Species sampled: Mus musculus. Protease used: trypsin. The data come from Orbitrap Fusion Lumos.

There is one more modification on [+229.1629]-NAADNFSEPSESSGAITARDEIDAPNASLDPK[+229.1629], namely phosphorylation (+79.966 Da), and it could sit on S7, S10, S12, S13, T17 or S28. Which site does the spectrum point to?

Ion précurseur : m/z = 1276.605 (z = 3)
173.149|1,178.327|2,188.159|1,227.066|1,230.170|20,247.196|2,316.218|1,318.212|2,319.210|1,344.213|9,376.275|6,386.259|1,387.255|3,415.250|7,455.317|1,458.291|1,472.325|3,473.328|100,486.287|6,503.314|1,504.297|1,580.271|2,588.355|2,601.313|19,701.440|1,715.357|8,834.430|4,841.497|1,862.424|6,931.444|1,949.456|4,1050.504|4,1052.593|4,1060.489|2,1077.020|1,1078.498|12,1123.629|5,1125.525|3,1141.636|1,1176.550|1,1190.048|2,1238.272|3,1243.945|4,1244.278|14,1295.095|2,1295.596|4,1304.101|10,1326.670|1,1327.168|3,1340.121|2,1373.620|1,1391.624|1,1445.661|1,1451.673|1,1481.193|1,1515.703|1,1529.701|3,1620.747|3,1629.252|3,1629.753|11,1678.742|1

[+229.1629]-NAADNFSEPSESSGAITARDEIDAPNAS[+79.9663]LDPK[+229.1629], modified at S28. Ion evidence (b20 2+ at 1125.525, b21 2+ at 1190.048 and b23 2+ at 1304.101) fits S28, not T17. S28 fits b20 2+ at 1125.525, b21 2+ at 1190.048 and b23 2+ at 1304.101; the alternative, S13, fails to. S28 fits b20 2+ at 1125.525, b21 2+ at 1190.048 and b23 2+ at 1304.101; the alternative, S12, fails to.

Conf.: 0.99
Peak labels: 473.328 [y2], 230.170 [cleaved tag], 601.313 [b4], 1244.278 [precursor-H3PO4 3+ isotope], 1078.498 [b8], 1629.753 [b30-H3PO4 2+ isotope], 1304.101 [b23 2+], 344.213 [b1], 715.357 [b5], 415.250 [b2], 862.424 [b6], 376.275 [y1], 486.287 [b3], 1123.629 [y9-H3PO4], 1295.596 [b23-NH3 2+], 834.430 [a6], 1052.593 [y8-H3PO4], 949.456 [b7], 1243.945 [precursor-H3PO4 3+], 1050.504 [a8], 1327.168 [y24-H3PO4 2+ isotope], 1629.252 [b30-H3PO4 2+], 387.255 [a2], 1125.525 [b20 2+], 588.355 [y3], 1060.489 [b8-H2O], 1295.095 [b23-H2O 2+], 1190.048 [b21 2+], 316.218 [a1], 458.291 [a3], 1326.670 [y24-H3PO4 2+], 701.440 [y4], 841.497 [y6-H3PO4], 1391.624 [b11], 1373.620 [b11-H2O], 455.317 [y2-H2O], 931.444 [b7-H2O]